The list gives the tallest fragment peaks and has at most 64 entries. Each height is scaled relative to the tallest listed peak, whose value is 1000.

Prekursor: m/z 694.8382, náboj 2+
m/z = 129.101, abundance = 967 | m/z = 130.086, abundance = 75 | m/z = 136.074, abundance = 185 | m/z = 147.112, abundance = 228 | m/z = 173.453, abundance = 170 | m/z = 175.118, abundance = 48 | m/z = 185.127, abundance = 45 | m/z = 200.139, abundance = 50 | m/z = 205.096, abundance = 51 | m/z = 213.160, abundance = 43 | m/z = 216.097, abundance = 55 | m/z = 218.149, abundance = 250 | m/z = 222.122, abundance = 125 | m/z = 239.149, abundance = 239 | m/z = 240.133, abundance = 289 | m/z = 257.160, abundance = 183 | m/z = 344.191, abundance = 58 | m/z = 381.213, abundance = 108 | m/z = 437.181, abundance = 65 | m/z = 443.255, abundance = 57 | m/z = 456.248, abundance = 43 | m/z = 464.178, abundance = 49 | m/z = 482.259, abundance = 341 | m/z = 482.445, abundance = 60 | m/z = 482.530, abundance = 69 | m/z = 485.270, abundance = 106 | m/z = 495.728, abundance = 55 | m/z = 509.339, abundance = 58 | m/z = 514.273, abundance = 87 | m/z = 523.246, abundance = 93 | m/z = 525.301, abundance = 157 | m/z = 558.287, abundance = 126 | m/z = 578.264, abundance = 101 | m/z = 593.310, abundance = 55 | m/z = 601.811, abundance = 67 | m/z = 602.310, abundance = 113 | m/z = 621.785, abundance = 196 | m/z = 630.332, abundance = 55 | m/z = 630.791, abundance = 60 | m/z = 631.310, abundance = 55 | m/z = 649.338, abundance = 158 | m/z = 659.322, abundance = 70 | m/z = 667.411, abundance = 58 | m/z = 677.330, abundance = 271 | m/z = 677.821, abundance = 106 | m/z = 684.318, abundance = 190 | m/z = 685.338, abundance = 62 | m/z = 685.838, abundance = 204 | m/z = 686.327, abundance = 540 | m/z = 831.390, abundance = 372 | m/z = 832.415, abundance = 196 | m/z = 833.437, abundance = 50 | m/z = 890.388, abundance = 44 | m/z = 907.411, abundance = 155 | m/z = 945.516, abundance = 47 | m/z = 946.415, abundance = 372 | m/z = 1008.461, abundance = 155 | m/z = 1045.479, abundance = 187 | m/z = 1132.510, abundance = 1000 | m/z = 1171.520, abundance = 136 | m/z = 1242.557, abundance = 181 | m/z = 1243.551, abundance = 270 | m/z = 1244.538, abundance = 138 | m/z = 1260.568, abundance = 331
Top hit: KQSVDFSDTYAK (confidence 99%)
Modified residues: none; Formula: C61H93N15O22; Mass error: -0.1 ppm; Share of listed intensity explained: 74%; Backbone bonds with an ion: 10 of 11; Measured neutral mass: 1387.662 Da; Stretches of unproven order: S7-D8
Fragment matches:
129.101	y1-H2O
130.086	y1-NH3
136.074	immonium Y
147.112	y1
200.139	y2-H2O
216.097	int(QS)
218.149	y2
239.149	b2-H2O
240.133	b2-NH3
257.160	b2
344.191	b3
381.213	y3
443.255	b4
482.259	y4
495.728	b9-H2O++
523.246	y9++
558.287	b5
621.785	b11++
630.791	y11++
684.318	y6
685.838	precursor-H2O++
686.327	precursor-NH3++
831.390	y7
890.388	b8-NH3
907.411	b8
946.415	y8
1008.461	b9
1045.479	y9
1132.510	y10
1171.520	b10
1242.557	b11
1243.551	y11-NH3
1260.568	y11

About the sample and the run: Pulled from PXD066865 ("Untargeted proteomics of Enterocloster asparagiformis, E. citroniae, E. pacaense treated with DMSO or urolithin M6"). The peptides result from digestion with trypsin. The instrument used was Orbitrap Fusion.